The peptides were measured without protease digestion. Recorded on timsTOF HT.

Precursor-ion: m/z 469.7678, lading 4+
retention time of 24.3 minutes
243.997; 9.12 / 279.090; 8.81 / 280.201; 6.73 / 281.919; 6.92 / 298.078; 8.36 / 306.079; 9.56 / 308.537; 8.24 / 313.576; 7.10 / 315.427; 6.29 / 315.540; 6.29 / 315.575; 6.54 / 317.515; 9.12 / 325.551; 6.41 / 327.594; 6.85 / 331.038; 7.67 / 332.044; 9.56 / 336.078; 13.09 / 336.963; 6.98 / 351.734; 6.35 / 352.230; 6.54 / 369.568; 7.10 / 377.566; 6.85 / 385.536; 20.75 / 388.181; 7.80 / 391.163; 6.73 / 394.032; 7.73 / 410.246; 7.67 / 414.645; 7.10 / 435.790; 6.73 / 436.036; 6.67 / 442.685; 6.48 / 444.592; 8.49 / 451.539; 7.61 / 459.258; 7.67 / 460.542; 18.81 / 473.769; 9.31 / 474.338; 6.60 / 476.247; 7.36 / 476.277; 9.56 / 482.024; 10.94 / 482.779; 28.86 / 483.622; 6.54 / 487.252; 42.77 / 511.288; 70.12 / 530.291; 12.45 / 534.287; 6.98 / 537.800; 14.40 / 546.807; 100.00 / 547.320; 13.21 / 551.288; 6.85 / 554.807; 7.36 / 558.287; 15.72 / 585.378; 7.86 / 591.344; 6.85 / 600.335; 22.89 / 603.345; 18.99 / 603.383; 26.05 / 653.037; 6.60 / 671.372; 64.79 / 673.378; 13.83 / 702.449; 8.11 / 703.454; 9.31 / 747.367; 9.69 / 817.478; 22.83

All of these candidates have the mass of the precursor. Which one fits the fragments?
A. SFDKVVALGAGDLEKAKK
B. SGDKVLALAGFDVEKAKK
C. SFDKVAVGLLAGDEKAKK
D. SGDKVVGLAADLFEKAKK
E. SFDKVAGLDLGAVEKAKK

Option B, SGDKVLALAGFDVEKAKK. b and y ions matched: 3 for A, 14 for B, 4 for C, 4 for D and 5 for E.

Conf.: 99%
Explained peaks: 474.34 = y4; 603.38 = y5 +E; 702.45 = y6 +V; 351.73 = y6^2+; 817.48 = y7 +D; 482.78 = y8^2+ +F; 511.29 = y9^2+ +G; 546.81 = y10^2+ +A; 603.35 = y11^2+ +L; 388.18 = b4; 487.25 = b5 +V; 600.34 = b6 +L; 671.37 = b7 +A; 530.29 = b11^2+; 585.38 = y5-18; 473.77 = y8-18^2+; 537.80 = y10-18^2+; 459.26 = a5; 391.16 = internal AGFD